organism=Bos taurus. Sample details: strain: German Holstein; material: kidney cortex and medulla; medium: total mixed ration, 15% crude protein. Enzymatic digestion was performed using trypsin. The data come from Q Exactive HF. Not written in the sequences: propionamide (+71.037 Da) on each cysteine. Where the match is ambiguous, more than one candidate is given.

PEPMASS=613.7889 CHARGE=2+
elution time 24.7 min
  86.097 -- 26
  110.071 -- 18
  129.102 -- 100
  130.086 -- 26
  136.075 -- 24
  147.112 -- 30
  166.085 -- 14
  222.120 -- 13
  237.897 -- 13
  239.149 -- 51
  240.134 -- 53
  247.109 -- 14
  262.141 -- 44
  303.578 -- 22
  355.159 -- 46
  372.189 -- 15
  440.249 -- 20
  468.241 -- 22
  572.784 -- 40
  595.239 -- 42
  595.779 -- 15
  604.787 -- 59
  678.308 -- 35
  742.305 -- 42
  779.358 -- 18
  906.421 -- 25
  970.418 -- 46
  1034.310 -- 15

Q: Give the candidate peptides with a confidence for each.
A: QKDIFAM[Oxidation]DDK, 0.99

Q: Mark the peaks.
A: 86.097 = L/I immonium | 129.102 = y1-18 | 130.086 = y1-17 | 147.112 = y1 | 239.149 = b2-18 | 240.134 = b2-17 | 262.141 = y2 | 355.159 = b3-17 | 372.189 = b3 | 468.241 = b4-17 | 595.239 = y5 | 604.787 = parent-18^2+ | 678.308 = y6-64 | 742.305 = y6 | 906.421 = y8-64 | 970.418 = y8

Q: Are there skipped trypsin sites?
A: 1, namely after K2.

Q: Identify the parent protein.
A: Succinate--CoA ligase [GDP-forming] subunit beta, mitochondrial (SUCLG2, Q3MHX5), residues 270 to 279 (shared; other genes: 1).

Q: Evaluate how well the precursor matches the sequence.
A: A theoretical m/z of 613.7897 puts the error at -1.3 ppm.